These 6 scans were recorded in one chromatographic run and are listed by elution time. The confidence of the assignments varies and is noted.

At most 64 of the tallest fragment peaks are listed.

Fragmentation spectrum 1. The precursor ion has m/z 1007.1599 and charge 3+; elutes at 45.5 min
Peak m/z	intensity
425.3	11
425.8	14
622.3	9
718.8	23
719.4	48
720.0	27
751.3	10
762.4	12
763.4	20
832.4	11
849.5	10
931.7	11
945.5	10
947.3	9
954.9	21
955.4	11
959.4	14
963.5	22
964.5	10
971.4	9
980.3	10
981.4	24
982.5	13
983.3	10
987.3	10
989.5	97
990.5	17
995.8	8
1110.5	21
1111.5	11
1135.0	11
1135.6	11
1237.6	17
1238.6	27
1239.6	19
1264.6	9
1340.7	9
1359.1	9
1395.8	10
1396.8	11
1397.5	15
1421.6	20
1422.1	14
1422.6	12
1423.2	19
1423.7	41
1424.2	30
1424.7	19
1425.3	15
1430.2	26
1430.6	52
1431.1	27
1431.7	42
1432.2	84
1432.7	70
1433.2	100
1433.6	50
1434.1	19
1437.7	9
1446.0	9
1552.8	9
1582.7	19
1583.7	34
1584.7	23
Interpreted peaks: no assignments
Match: no peptide assigned

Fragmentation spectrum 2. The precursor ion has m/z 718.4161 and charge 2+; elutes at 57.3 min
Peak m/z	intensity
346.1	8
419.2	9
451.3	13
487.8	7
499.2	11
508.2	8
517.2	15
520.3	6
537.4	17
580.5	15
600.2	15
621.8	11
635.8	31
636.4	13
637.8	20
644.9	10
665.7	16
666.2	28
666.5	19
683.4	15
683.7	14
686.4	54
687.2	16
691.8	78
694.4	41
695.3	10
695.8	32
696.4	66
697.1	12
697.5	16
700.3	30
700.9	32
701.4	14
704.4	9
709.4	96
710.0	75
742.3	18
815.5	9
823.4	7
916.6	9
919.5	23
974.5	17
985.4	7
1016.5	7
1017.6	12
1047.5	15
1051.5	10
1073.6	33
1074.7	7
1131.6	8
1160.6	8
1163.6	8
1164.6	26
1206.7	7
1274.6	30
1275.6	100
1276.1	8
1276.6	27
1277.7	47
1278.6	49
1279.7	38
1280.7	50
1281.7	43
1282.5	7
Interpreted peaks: no assignments
Match: unknown

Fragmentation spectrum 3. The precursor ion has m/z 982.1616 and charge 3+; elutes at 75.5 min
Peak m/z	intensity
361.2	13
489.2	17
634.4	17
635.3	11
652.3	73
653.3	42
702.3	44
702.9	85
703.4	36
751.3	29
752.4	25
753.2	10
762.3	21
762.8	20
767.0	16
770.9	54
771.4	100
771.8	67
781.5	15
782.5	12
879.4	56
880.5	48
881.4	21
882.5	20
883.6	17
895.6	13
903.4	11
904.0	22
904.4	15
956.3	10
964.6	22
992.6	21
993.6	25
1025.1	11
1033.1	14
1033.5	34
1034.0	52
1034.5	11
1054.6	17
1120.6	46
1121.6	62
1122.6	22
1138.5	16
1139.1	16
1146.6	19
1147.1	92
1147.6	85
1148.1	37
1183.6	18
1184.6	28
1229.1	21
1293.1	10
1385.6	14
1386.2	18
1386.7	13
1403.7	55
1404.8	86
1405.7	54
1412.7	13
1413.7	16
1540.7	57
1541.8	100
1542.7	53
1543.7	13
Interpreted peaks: no assignments
Match: unknown

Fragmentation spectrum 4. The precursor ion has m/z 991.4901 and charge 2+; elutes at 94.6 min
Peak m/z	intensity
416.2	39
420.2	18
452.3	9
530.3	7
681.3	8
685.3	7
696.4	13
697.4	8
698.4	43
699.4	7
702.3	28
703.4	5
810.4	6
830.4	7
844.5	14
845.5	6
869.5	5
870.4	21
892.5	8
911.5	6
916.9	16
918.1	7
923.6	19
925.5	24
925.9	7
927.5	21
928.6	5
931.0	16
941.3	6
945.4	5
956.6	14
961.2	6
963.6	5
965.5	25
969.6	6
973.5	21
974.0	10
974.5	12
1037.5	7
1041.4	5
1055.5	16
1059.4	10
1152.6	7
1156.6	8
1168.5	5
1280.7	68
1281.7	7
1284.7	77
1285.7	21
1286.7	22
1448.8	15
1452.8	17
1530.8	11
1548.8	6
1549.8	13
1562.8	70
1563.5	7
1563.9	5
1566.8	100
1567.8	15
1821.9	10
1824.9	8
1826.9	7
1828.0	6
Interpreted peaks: no assignments
Match: unidentified

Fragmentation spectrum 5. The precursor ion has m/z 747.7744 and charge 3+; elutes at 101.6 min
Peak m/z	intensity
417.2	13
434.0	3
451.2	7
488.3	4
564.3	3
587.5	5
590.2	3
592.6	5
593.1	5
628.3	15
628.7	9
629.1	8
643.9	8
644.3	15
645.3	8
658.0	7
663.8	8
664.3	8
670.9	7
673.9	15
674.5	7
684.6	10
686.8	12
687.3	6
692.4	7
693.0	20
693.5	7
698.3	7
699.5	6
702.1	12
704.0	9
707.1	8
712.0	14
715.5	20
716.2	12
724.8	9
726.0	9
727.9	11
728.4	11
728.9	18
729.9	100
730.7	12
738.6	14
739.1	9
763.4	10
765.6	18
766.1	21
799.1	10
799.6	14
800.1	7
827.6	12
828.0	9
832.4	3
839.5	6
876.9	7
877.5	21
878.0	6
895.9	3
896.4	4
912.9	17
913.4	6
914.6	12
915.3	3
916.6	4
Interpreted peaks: no assignments
Match: no peptide assigned

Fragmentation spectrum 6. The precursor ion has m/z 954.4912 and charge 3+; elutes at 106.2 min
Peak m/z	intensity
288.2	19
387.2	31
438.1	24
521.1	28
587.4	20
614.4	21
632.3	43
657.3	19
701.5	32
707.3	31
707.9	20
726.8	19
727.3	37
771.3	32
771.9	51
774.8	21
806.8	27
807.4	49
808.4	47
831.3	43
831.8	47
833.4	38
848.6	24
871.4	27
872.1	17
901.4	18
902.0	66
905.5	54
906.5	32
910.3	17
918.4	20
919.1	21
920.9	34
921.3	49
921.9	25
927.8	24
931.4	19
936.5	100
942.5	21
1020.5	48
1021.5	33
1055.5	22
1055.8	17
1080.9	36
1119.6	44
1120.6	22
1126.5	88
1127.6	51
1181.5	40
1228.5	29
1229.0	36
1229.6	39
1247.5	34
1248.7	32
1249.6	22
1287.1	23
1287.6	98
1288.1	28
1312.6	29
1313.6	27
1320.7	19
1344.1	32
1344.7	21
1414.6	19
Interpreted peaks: no assignments
Match: unidentified

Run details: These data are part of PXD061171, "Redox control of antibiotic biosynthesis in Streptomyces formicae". Sample origin: Streptomyces formicae. The peptides result from digestion with trypsin. Setup: Orbitrap Eclipse, CID. The fragment scans are low resolution (about ±0.5 m/z).